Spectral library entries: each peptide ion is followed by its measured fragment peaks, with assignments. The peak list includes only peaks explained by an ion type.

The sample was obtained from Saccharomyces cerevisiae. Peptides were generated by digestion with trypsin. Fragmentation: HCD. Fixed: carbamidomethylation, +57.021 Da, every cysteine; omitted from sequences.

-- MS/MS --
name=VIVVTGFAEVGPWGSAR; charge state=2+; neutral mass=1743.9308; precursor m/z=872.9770
(120.08) 16 = imm F
(171.15) 9 = int VV-CO
(175.12) 11 = y1+
(185.17) 48 = a2+
(199.15) 10 = int VV
(201.13) 14 = int VT
(213.16) 100 = b2+
(282.18) 8 = int VVT-H2O
(300.19) 10 = int VVT
(312.23) 71 = b3+
(411.30) 11 = b4+
(673.35) 33 = y6+
(730.37) 83 = y7+
(829.44) 41 = y8+
(958.48) 35 = y9+
(1029.52) 52 = y10+
(1176.59) 27 = y11+
(1233.61) 77 = y12+
(1334.66) 77 = y13+
(1433.73) 23 = y14+
(1532.80) 13 = y15+
Confidence: 99%